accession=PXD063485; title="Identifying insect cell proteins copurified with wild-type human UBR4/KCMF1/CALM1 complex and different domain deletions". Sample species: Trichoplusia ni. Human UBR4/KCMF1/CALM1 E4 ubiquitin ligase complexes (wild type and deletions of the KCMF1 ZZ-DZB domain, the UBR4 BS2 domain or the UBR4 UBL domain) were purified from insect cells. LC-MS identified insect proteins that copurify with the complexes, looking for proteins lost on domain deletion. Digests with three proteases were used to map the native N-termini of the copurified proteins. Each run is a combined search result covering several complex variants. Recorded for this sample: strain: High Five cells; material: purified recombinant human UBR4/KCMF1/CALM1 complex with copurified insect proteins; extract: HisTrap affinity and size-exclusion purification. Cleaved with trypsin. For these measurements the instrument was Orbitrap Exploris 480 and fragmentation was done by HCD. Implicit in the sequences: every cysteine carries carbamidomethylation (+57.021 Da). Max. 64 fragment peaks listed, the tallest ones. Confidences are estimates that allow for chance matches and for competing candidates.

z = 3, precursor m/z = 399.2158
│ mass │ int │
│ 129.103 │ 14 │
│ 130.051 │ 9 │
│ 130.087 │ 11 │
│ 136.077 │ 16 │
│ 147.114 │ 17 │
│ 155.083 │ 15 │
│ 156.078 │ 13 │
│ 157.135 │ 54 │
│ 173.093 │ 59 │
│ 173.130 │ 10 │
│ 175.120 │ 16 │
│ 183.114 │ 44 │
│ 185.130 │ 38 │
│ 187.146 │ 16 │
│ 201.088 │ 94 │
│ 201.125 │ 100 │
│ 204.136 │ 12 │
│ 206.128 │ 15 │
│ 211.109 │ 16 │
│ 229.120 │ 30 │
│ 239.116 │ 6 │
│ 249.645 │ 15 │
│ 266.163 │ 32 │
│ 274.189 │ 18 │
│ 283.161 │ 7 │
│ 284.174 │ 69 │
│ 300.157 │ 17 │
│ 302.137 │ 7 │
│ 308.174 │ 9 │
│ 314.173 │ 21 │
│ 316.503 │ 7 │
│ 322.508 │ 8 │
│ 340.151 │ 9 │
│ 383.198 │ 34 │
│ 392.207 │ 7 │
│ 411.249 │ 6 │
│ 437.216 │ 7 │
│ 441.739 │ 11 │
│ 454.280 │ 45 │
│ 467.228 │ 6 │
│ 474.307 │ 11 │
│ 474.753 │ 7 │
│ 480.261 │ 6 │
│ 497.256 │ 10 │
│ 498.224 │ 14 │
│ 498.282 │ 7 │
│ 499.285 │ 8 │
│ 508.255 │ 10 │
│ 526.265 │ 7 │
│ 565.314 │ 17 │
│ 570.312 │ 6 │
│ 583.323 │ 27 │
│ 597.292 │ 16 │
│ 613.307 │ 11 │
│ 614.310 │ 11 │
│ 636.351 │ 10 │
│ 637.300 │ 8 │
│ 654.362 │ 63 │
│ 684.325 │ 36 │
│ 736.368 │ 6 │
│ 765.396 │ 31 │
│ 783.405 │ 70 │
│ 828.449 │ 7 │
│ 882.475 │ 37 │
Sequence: LAEVEAEGIHK
Estimated probability: 0.99
Elemental formula: C52H86N14O18 | Precursor mass error: +0.9 ppm | Backbone bonds with an ion: 8 of 10 | Protein match: DNA topoisomerase 2 (LOC113498195, A0A7E5W079) | Location: 979-989 | Organism: Trichoplusia ni | Stretches of unproven order: L1-A2, G8-I9
Assignments:
147.114  y1
284.174  y2
454.280  y4
583.323  y5
654.362  y6
783.405  y7
392.207  y7(2+)
882.475  y8
441.739  y8(2+)
185.130  b2
314.173  b3
129.103  y1-18
130.087  y1-17
266.163  y2-18
565.314  y5-18
283.161  y5-18(2+)
636.351  y6-18
765.396  y7-18
383.198  y7-18(2+)
497.256  y9-18(2+)
157.135  a2
173.093  int(AE-28)
201.088  int(AE)
201.125  int(EV-28)
211.109  int(EV-18)
229.120  int(EV)
300.157  int(AEV)
308.174  int(GIH)
437.216  int(EGIH)